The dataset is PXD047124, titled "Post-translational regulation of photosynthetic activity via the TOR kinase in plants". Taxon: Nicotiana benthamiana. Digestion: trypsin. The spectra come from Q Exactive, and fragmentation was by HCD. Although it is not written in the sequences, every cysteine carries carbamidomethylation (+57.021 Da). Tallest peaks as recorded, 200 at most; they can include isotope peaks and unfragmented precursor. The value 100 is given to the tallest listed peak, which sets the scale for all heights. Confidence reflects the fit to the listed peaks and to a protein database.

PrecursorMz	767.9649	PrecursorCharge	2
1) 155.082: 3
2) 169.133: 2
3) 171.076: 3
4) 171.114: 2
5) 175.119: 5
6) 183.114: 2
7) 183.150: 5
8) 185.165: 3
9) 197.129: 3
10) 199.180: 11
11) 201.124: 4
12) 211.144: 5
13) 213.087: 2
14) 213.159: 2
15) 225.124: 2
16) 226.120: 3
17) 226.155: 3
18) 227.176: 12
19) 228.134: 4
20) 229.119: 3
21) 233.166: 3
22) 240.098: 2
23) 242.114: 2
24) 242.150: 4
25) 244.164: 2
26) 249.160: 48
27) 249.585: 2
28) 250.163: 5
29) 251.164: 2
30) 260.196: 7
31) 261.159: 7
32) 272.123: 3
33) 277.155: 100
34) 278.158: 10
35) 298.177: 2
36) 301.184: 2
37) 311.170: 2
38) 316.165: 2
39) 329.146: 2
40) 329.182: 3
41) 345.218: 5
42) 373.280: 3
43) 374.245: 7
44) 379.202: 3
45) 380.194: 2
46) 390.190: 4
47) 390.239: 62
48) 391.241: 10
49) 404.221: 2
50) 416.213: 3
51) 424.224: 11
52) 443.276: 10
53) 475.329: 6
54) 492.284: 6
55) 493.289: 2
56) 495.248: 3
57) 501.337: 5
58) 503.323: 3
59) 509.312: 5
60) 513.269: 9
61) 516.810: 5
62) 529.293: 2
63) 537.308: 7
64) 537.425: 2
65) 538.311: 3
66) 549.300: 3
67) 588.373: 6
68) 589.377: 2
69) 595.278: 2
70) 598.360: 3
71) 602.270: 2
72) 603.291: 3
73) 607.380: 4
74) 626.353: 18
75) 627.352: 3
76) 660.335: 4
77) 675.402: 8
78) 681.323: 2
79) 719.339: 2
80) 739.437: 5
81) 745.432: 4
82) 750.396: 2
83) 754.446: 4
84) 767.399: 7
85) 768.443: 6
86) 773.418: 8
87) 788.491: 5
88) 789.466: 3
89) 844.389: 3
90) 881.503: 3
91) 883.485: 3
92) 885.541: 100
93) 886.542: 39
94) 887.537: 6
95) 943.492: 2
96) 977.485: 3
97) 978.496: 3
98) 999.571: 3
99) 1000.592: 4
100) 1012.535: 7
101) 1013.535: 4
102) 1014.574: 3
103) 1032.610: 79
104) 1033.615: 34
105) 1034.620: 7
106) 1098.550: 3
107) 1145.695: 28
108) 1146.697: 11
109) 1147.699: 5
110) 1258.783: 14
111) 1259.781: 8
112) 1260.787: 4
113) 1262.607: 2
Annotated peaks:
y2: 260.196
y3: 373.280
y4: 501.337
y5: 588.373
y6: 675.402
y7: 788.491
y8: 885.541
y8(2+): 443.276
y9: 1032.610
y9(2+): 516.810
y10: 1145.695
y11: 1258.783
b2: 277.155
b3: 390.239
b4: 503.323
a2: 249.160
a4: 475.329
internal LS-18: 183.114
internal PL-28: 183.150
internal LI-28: 199.180
internal LS: 201.124
internal PL: 211.144
internal LI: 227.176
internal IF-28: 233.166
internal QI: 242.150
internal IF: 261.159
internal PLS: 298.177
internal SQI-18: 311.170
internal SQI: 329.182
internal LIF: 374.245
internal LSSQ: 416.213
internal PLSSQ: 513.269
internal YLIF: 537.308
internal PLSSQI: 626.353
a2 iso1: 250.163
a2 iso2: 251.164
b2 iso1: 278.158
b3 iso1: 391.241
internal YLIF iso1: 538.311
y5 iso1: 589.377
internal PLSSQI iso1: 627.352
y8 iso1: 886.542
y8 iso2: 887.537
y9 iso1: 1033.615
y9 iso2: 1034.620
y10 iso1: 1146.697
y10 iso2: 1147.699
y11 iso1: 1259.781
y11 iso2: 1260.787
ID: LYLIFPLSSQIIK
Probability: 99%
Competing matches: none
Mods: none
Formula: C76H123N15O18
Theoretical neutral mass: 1533.9171 Da
Error: -1.2 ppm
Share of listed intensity explained: 78%
Cleavages seen: 10 of 12
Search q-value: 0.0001
Measured neutral mass: 1533.915 Da
Order taken from the database: L1-Y2, I12-K13